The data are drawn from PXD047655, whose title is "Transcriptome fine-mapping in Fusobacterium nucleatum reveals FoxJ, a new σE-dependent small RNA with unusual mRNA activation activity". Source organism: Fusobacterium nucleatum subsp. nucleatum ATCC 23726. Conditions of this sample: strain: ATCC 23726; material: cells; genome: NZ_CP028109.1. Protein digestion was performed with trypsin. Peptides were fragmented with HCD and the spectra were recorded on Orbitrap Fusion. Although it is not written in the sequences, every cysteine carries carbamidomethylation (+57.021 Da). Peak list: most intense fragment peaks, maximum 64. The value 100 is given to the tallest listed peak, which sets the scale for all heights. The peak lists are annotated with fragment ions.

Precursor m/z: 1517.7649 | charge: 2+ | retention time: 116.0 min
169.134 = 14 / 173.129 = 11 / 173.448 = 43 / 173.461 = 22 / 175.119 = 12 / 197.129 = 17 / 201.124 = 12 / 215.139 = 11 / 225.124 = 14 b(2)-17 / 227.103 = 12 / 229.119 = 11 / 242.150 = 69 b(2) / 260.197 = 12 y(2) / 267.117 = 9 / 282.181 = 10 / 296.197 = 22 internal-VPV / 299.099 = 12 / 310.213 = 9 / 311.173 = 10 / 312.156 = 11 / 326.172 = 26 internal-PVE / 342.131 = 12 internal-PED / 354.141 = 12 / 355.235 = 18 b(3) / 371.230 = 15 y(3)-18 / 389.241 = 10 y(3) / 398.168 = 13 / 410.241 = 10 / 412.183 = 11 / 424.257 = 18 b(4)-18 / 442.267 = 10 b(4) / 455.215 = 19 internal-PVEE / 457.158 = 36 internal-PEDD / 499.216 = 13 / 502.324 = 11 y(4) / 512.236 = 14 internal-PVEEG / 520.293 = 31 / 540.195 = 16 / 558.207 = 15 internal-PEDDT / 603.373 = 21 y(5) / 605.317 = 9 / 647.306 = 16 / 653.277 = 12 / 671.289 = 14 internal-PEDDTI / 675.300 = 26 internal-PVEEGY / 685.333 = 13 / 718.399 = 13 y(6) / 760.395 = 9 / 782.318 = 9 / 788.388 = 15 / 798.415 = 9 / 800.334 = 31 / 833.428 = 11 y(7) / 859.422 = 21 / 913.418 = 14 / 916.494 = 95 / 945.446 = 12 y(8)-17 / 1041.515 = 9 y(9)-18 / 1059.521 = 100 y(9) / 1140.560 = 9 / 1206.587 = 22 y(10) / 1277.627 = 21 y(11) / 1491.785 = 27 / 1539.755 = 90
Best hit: LQISLDNSVPVEEGYIAFPEDDTIEIK - fairly confident
Modified residues: none
Theoretical neutral mass: 3033.5070 Da
Bonds covered: 12 of 26
Protein's organism: Fusobacterium nucleatum